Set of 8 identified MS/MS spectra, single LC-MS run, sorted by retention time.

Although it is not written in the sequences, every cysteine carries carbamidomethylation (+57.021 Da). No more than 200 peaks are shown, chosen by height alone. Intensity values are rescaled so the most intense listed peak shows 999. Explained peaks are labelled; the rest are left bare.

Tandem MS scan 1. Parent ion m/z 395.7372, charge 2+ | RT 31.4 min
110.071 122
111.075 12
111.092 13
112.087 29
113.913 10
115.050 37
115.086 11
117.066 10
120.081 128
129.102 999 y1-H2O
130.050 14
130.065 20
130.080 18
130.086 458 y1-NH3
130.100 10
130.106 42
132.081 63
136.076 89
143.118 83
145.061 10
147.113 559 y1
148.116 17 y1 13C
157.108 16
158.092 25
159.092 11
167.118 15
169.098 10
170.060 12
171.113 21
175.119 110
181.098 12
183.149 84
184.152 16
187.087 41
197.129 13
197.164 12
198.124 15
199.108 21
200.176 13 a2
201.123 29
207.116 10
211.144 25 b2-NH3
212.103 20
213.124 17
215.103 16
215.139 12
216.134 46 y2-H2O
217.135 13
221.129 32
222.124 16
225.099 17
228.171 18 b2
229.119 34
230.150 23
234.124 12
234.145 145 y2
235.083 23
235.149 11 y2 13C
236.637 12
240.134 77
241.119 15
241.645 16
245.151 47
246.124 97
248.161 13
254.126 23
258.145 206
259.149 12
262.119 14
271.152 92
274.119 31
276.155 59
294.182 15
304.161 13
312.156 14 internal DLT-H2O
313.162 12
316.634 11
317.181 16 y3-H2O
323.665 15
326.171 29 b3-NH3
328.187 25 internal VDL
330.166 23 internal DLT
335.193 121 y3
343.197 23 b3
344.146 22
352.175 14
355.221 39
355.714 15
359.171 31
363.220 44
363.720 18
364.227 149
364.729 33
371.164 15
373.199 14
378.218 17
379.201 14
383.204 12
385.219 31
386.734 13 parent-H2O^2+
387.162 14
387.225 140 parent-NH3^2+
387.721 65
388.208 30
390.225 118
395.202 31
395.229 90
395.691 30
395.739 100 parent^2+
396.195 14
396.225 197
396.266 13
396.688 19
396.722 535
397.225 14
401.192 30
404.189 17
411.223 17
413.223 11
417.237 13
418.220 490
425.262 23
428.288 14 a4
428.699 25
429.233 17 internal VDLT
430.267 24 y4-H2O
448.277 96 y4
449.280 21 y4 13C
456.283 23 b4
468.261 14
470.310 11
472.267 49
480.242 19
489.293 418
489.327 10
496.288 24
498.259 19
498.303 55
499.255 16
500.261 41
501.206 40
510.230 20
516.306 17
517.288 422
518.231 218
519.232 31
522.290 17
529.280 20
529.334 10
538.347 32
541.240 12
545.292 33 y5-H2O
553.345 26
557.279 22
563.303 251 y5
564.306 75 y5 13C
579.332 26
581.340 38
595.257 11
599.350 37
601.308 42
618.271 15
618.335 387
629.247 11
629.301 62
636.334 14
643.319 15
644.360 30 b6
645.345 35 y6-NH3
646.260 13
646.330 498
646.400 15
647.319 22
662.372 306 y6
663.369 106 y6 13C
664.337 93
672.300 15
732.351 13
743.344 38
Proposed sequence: KVDLTSK (prob. 99%)
Theoretical neutral mass: 789.4596 Da
Intensity explained: 34%
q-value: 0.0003

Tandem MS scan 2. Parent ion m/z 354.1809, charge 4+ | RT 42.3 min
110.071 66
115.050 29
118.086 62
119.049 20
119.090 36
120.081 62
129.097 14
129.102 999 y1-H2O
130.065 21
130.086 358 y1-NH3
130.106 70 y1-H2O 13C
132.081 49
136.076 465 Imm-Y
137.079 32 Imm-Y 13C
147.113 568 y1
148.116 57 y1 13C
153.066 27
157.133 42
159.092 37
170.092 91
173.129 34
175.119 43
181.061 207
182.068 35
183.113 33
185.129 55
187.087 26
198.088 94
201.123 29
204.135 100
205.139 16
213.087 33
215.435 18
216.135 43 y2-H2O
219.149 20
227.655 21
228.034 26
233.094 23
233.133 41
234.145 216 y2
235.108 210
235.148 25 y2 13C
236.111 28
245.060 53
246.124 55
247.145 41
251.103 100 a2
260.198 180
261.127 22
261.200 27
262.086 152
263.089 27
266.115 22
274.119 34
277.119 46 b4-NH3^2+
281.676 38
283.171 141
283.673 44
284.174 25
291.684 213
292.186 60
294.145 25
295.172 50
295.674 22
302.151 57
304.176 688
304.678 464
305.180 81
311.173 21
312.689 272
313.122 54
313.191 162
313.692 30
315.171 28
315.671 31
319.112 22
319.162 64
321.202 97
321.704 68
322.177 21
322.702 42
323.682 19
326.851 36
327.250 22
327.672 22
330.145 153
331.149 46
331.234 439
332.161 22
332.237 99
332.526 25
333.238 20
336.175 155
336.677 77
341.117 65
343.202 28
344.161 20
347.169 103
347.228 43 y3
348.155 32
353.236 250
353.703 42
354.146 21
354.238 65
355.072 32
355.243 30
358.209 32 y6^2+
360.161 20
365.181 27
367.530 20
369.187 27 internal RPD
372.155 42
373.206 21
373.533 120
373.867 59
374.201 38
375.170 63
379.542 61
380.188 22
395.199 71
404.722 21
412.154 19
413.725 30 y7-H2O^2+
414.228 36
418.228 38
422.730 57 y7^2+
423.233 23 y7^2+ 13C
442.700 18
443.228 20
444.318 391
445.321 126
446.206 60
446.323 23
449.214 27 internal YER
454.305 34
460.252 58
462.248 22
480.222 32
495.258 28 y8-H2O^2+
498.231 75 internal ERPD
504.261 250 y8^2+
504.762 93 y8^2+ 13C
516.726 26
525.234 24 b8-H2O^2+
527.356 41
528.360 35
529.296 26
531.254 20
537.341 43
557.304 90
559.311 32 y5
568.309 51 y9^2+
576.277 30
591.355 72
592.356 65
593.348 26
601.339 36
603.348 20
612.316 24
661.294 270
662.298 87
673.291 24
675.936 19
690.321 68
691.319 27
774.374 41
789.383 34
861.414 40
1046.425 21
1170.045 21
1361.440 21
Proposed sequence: DYKYERPDLSK (prob. 99%)
Theoretical neutral mass: 1412.6936 Da
Intensity explained: 28%
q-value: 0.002

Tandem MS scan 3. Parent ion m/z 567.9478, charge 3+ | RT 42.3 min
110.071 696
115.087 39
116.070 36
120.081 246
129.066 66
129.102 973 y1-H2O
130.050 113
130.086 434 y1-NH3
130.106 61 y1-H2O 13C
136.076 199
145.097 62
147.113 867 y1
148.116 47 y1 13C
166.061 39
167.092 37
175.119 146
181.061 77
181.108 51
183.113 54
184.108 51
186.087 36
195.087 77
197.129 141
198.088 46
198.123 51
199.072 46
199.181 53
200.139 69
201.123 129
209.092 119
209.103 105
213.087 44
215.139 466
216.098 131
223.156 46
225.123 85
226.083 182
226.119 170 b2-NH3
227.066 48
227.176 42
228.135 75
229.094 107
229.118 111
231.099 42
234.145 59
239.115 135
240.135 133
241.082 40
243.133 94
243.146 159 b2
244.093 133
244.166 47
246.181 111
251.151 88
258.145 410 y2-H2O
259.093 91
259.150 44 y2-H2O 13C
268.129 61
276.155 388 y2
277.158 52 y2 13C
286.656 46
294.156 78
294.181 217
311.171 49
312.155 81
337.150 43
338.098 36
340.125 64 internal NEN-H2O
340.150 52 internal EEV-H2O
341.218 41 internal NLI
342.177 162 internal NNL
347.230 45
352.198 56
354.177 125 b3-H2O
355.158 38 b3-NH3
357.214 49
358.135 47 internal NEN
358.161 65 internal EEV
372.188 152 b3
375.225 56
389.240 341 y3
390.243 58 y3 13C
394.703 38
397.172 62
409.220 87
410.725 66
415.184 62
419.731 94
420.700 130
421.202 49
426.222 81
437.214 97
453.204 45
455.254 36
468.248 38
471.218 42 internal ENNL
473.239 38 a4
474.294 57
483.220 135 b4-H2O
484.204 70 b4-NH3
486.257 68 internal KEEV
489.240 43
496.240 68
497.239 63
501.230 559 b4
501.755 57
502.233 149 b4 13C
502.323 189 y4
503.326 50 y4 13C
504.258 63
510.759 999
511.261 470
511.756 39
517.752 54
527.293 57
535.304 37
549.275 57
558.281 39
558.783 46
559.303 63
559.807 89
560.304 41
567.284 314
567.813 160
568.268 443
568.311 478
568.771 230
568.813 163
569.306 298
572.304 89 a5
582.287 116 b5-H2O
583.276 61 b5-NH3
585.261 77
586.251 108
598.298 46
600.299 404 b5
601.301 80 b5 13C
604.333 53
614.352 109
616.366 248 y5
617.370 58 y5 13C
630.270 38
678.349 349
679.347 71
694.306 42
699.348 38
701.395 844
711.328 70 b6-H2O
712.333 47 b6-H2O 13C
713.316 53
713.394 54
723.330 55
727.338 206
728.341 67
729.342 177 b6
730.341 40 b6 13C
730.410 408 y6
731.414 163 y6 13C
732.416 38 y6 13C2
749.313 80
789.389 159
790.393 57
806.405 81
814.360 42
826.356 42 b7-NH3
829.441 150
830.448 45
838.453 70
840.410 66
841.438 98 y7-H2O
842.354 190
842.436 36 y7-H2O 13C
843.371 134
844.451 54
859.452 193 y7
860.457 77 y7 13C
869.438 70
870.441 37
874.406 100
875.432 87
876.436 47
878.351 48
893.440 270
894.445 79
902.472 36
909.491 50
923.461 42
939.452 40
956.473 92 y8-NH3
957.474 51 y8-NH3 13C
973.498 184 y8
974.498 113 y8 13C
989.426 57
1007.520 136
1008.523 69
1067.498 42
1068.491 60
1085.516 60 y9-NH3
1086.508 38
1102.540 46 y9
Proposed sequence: NKEEVENENNLIEK (prob. 99%)
Theoretical neutral mass: 1700.8217 Da
Intensity explained: 36%
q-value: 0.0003

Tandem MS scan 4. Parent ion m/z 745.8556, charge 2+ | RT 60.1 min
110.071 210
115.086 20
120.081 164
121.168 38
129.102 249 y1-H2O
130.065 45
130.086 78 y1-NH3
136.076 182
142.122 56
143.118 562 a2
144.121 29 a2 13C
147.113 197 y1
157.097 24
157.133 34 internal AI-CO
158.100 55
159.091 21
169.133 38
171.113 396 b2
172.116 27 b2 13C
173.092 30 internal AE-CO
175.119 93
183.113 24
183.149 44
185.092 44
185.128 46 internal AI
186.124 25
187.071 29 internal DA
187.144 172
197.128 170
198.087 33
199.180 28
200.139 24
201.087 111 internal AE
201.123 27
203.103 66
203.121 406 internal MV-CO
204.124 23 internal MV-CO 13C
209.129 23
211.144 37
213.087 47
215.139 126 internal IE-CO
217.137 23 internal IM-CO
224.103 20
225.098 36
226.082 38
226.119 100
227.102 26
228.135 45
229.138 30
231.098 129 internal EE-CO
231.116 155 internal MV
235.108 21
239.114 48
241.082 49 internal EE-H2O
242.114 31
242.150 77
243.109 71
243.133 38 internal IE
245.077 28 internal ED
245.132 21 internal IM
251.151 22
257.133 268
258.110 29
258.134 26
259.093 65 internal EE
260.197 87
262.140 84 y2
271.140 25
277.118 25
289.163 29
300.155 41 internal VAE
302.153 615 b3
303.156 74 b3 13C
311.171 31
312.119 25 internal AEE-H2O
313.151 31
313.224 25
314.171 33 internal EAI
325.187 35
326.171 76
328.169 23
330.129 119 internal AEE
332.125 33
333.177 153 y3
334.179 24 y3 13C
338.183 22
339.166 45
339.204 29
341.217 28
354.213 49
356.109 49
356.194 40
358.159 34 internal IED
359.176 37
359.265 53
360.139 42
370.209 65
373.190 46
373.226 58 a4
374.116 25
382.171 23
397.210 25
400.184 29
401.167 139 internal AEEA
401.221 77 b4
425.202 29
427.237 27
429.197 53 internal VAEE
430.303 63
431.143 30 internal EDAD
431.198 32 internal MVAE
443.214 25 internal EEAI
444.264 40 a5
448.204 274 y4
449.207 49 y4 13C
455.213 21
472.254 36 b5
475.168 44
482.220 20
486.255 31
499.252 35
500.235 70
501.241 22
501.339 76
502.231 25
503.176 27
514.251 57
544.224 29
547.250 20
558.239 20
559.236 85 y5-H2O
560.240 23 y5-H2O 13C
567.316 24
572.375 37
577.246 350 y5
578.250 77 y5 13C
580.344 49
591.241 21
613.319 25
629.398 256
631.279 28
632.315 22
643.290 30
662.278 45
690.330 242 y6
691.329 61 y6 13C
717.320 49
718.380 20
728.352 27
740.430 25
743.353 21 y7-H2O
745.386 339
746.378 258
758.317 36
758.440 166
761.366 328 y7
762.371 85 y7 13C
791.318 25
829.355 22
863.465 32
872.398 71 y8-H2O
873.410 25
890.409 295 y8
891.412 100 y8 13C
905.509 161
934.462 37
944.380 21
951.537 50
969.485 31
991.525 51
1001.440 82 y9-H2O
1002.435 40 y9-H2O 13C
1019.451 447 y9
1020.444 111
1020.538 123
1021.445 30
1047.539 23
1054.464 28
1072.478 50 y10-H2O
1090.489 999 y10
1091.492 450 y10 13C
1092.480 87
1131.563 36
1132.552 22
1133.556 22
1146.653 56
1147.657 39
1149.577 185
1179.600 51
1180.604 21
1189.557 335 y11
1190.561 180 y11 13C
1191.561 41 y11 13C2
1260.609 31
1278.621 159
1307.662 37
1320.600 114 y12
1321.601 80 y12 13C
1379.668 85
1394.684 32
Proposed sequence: GIMVAEEAIEDADK (prob. 99%)
Theoretical neutral mass: 1489.6970 Da
Intensity explained: 56%
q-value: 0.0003

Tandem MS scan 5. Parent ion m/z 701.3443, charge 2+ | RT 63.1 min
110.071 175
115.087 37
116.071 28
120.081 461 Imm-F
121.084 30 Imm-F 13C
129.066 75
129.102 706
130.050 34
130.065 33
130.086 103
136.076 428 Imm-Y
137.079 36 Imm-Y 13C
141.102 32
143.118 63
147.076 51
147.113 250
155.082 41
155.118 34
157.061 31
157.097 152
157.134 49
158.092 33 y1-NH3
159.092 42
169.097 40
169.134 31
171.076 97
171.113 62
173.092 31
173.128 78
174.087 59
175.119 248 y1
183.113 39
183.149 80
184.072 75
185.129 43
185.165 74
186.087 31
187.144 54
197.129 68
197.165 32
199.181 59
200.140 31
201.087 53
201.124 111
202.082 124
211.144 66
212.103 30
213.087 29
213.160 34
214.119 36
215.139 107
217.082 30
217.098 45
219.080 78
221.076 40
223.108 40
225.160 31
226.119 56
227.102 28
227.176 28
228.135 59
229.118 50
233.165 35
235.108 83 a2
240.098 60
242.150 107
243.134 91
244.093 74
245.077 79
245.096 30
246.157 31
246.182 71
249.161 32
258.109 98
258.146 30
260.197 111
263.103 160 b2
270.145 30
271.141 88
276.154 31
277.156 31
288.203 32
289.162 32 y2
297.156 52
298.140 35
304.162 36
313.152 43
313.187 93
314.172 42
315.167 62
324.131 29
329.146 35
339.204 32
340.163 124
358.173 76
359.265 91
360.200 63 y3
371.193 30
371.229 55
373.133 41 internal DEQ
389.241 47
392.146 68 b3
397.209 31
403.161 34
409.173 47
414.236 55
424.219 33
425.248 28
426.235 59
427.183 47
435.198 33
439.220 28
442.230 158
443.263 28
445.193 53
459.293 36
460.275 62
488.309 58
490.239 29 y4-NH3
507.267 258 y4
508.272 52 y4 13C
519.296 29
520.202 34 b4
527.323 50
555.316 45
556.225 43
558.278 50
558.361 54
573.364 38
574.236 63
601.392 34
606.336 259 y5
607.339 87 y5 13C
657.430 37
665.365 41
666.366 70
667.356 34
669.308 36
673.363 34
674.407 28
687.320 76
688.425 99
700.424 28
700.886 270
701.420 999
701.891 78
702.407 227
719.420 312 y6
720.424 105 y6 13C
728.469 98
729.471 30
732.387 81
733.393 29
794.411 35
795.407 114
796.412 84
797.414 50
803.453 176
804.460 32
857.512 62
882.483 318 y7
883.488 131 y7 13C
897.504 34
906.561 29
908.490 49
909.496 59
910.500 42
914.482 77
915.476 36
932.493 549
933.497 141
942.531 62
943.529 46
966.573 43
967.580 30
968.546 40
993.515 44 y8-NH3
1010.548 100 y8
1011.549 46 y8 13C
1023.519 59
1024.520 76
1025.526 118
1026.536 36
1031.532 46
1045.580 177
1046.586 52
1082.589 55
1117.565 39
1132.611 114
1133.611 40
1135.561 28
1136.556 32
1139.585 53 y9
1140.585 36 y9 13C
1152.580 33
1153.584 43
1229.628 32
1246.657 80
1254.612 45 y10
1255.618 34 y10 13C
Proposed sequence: FDEQYLVFANR (prob. 99%)
Theoretical neutral mass: 1400.6725 Da
Intensity explained: 23%
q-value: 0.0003
Further peaks fit a co-eluting peptide: GVNSIEDSLELVK (2+, m/z 701.88): 147.11 [y1] | 157.10 [b2] | 246.18 [y2] | 271.14 [b3] | 358.17 [b4] | 359.27 [y3] | 488.31 [y4] | 601.39 [y5] | 688.43 [y6] | 803.45 [y7] | 932.49 [y8] | 1045.58 [y9] | 1132.61 [y10] | 1246.66 [y11]

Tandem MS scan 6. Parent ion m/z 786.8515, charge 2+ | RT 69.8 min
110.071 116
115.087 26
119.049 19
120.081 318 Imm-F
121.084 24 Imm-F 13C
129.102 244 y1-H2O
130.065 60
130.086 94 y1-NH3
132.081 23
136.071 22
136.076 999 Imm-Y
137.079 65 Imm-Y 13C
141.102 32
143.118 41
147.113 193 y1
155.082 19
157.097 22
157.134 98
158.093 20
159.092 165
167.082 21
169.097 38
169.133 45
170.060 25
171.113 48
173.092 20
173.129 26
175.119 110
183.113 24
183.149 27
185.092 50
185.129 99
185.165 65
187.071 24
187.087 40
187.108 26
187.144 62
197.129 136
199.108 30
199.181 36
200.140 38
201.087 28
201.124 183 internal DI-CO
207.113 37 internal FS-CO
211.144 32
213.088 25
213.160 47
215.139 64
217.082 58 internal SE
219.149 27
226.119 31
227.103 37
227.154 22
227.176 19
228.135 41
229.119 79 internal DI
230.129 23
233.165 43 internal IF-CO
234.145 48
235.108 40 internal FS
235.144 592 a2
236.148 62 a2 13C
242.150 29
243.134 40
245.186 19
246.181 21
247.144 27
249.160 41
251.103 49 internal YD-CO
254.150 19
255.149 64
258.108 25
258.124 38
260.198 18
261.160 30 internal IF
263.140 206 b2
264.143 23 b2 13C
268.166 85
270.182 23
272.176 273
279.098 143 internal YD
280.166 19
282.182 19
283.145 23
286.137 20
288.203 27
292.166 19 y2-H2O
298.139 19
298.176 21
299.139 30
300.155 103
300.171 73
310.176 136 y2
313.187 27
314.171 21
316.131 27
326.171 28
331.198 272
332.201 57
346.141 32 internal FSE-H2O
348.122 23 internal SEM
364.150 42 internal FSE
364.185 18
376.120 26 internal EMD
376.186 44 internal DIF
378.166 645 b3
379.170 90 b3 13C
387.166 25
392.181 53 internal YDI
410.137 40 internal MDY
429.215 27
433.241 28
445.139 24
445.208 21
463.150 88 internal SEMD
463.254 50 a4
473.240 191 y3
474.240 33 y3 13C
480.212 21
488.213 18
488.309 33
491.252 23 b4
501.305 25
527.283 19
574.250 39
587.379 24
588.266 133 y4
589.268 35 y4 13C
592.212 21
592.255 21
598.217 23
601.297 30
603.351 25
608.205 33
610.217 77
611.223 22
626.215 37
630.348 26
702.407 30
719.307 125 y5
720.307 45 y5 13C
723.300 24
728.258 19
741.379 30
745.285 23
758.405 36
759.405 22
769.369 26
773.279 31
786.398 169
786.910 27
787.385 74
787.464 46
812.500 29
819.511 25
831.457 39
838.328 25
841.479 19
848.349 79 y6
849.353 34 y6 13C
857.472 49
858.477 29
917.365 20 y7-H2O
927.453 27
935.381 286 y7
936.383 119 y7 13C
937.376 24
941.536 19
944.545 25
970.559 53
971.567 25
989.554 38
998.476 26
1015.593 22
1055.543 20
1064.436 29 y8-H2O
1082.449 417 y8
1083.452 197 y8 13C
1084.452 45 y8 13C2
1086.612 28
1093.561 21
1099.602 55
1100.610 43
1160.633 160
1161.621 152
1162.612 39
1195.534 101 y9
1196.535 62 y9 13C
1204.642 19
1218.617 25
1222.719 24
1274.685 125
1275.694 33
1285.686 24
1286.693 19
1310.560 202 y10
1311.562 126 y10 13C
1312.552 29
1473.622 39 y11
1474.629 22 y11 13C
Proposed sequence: VYDIFSEMDYYK (prob. 99%)
Theoretical neutral mass: 1571.6854 Da
Intensity explained: 54%
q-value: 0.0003

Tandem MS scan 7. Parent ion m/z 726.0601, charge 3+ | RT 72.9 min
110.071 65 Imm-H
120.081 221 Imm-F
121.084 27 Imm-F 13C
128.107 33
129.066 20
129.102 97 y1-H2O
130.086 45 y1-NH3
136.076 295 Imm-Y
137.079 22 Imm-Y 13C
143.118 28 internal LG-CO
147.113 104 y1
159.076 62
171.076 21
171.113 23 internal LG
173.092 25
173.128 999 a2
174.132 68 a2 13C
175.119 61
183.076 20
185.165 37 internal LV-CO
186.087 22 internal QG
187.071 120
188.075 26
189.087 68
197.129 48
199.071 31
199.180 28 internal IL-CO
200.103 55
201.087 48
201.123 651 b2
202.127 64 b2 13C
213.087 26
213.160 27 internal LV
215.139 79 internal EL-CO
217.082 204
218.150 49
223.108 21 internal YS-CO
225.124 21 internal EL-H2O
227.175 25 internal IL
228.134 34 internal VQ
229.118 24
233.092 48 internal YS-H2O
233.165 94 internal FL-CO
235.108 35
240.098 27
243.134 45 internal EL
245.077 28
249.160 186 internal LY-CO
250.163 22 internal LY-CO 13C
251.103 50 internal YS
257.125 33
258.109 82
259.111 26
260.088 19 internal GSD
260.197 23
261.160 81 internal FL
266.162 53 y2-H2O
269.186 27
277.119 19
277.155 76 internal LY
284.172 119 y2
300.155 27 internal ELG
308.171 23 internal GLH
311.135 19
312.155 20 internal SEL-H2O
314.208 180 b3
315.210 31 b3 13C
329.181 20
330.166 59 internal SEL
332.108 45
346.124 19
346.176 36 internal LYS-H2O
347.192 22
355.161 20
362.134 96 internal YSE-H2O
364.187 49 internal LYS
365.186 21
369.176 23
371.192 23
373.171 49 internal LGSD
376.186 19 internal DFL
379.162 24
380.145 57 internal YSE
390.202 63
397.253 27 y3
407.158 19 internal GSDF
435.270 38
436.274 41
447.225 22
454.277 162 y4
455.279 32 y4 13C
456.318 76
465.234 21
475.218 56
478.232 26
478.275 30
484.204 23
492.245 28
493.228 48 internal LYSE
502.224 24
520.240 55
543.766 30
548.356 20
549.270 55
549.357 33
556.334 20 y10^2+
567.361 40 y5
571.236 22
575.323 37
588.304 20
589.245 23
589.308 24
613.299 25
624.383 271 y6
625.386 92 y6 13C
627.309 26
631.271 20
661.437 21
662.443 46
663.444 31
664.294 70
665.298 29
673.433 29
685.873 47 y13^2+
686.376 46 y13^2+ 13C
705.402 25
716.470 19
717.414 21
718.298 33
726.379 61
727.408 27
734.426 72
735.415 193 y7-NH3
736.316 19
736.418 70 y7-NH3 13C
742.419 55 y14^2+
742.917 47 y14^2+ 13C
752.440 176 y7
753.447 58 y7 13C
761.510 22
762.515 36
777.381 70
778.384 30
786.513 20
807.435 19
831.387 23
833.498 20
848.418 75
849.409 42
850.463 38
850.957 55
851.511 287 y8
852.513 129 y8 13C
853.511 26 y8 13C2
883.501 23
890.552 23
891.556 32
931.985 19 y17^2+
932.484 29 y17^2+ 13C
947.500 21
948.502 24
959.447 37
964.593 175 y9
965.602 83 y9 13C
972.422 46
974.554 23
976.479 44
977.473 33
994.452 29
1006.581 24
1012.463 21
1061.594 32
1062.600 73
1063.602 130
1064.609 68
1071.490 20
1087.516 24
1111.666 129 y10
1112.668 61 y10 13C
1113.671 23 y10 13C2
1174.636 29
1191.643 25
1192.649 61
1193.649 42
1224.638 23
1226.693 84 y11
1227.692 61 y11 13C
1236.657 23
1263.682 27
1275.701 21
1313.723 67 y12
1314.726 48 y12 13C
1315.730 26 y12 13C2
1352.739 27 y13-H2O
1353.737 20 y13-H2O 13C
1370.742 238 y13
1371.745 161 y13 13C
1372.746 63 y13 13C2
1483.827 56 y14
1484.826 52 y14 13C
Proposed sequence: SILYSELGSDFLVQGLGLHK (prob. 99%)
Theoretical neutral mass: 2175.1576 Da
Intensity explained: 64%
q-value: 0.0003
Further peaks fit a co-eluting peptide: SEDFEEFLPVLK (2+, m/z 726.87): 217.08 [b2] | 260.20 [y2] | 332.11 [b3] | 456.32 [y4] | 716.47 [y6] | 974.55 [y8] | 1236.66 [y10]

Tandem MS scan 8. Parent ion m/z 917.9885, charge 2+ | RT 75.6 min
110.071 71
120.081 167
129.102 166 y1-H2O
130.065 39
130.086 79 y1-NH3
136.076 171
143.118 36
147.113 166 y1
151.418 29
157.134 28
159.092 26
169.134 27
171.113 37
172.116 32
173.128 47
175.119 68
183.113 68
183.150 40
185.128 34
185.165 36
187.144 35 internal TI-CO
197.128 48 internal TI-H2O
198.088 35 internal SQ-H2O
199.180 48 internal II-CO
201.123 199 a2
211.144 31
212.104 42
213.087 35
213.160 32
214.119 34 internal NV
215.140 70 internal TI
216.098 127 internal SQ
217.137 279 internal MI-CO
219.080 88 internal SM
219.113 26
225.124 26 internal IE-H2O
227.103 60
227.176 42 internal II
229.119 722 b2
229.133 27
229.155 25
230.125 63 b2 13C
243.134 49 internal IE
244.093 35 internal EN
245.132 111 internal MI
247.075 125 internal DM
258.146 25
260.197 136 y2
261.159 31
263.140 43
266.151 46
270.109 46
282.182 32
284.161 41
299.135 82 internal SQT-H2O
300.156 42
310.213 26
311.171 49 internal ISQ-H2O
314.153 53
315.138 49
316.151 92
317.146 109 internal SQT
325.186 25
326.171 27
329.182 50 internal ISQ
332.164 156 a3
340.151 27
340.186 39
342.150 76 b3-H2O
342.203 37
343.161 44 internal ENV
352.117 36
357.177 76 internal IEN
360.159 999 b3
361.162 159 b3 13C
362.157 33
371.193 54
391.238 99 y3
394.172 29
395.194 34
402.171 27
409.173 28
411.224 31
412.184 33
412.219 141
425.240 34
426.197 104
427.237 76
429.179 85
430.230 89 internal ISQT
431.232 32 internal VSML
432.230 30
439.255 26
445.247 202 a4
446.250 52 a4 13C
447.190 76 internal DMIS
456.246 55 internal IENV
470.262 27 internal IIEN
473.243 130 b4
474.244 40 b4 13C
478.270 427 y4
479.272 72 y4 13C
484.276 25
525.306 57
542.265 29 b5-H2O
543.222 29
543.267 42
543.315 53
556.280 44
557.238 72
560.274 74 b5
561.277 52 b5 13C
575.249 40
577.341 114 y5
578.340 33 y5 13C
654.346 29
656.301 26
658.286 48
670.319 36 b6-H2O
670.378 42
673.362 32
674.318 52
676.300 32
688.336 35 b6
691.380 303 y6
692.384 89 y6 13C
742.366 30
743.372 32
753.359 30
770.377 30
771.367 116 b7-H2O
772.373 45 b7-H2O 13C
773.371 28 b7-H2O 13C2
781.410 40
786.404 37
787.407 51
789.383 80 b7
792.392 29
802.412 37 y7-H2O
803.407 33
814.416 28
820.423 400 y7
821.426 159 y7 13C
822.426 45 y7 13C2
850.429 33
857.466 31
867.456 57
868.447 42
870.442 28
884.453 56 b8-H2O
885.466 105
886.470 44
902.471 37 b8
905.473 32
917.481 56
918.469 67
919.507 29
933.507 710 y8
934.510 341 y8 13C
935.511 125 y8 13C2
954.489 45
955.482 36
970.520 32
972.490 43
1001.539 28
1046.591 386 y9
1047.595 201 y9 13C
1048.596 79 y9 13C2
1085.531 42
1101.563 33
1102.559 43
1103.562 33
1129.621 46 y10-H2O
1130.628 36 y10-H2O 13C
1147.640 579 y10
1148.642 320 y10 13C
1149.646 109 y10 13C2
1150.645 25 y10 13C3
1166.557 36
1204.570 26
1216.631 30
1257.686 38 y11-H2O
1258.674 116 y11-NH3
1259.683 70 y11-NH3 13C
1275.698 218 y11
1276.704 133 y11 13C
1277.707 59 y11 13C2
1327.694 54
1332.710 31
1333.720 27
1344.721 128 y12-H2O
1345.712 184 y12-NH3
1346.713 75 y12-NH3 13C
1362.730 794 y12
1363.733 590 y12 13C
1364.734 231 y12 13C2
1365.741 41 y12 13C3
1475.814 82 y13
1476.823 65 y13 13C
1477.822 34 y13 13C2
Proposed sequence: LDMISQTIIENVSMLK (prob. 99%)
Theoretical neutral mass: 1833.9580 Da
Intensity explained: 74%
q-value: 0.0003

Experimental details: The proteins were cleaved with trypsin. MS/MS on Orbitrap Exploris 480, fragmentation by HCD.